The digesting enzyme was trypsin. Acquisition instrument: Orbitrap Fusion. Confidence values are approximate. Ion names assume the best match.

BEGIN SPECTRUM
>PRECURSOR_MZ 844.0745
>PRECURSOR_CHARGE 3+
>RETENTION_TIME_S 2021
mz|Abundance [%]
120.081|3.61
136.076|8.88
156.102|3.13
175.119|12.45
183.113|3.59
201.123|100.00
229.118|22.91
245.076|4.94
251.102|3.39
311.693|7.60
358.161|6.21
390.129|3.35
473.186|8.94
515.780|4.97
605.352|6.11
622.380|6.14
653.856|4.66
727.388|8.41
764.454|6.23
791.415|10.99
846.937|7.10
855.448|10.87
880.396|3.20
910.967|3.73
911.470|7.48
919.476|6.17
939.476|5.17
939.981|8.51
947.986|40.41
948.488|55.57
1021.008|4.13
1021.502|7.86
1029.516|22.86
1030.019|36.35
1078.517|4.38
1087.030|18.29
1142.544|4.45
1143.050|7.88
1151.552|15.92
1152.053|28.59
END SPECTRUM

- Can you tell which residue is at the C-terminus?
  Arginine (R)

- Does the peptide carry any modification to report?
  No modification to report.

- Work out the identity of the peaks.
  [(120.081, "imm. F"), (136.076, "imm. Y"), (175.119, "y1"), (201.123, "a2"), (229.118, "b2"), (245.076, "internal-ED"), (311.693, "y5++"), (358.161, "b3"), (473.186, "b4"), (515.780, "y9++"), (605.352, "y5-NH3"), (622.380, "y5"), (653.856, "y11++"), (727.388, "y12++"), (764.454, "y7"), (791.415, "y13++"), (846.937, "y14-NH3++"), (855.448, "y14++"), (910.967, "y15-NH3++"), (911.470, "y15-NH3++ isotope"), (919.476, "y15++"), (939.476, "y16-NH3++"), (939.981, "y16-NH3++ isotope"), (947.986, "y16++"), (948.488, "y16++ isotope"), (1021.008, "y17-NH3++"), (1021.502, "y17-NH3++ isotope"), (1029.516, "y17++"), (1030.019, "y17++ isotope"), (1078.517, "y18-NH3++"), (1087.030, "y18++"), (1142.544, "y19-H2O++"), (1143.050, "y19-NH3++"), (1151.552, "y19++"), (1152.053, "y19++ isotope")]

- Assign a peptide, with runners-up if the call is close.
  DIEDYGQQQFYLHEAAPPPRR, 99%